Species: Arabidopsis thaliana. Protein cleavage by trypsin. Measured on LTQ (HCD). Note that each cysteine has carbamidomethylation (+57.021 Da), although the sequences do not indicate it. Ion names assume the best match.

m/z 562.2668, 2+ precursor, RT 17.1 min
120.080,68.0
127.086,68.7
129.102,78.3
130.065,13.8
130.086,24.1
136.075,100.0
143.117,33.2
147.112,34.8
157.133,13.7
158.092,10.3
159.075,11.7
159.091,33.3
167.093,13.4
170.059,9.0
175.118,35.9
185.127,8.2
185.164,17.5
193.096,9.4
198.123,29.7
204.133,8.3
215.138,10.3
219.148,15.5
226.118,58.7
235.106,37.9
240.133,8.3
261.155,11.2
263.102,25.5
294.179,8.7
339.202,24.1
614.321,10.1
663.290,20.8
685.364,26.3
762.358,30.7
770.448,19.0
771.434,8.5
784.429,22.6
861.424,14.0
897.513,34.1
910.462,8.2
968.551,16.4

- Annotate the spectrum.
    120.080 imm F
  158.092 y1-NH3
  175.118 y1
  235.106 a2
  263.102 b2
  663.290 y5
  762.358 y6
  861.424 y7

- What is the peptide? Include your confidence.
  1) DFVVTEEER - 95%

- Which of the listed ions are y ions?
  y1, y5, y6 and y7.